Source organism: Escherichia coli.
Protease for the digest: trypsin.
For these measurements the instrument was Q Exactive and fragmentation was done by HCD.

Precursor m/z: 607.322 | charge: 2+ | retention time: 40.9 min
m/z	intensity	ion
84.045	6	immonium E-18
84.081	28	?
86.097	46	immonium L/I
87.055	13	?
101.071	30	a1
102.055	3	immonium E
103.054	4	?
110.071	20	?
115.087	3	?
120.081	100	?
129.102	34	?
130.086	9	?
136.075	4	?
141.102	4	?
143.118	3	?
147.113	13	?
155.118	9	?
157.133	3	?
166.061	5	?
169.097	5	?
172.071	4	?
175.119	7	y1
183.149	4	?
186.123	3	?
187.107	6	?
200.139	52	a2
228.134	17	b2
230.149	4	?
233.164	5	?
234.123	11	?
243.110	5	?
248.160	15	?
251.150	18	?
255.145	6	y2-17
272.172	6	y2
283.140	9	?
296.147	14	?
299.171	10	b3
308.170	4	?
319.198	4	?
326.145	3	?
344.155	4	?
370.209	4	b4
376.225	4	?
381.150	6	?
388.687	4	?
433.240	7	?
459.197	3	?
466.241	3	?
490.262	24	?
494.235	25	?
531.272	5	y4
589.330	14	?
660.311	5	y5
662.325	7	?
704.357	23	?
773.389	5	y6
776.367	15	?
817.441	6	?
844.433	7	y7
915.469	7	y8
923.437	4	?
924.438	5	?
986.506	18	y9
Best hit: [Carbamidomethyl]-AVAAALEQMPR 65%; else something unlisted 35%